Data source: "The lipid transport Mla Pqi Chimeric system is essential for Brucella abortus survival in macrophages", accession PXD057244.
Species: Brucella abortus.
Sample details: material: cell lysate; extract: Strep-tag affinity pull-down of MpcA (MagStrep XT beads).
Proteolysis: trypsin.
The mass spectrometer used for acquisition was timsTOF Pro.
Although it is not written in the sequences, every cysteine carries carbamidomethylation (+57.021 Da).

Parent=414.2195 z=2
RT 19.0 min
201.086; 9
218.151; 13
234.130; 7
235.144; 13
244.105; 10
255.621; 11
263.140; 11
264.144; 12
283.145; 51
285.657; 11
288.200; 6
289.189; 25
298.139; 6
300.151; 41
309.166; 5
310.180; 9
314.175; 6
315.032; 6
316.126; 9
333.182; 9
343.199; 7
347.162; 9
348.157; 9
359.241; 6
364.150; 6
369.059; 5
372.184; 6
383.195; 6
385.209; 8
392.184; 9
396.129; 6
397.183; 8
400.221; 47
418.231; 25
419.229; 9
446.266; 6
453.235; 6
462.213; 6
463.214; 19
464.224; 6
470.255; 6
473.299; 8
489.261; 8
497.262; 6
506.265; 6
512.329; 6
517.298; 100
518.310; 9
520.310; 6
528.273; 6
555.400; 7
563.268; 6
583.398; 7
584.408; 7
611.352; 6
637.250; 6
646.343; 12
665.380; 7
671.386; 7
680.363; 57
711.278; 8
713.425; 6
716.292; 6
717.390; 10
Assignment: FYVEAAK (99%)
Mods: none | Theoretical neutral mass: 826.4225 Da | Precursor mass error: +2.3 ppm | Explained intensity: 45% | Bond coverage: 5 of 6 | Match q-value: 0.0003 | Taxon: Brucella abortus
Annotated peaks: int. EA (201.086) | y(2) (218.151) | int. YV-CO (235.144) | int. YV (263.140) | a(2) (283.145) | y(3) (289.189) | int. YVE (392.184) | y(4)-H2O (400.221) | y(4) (418.231) | y(5) (517.298) | y(6) (680.363)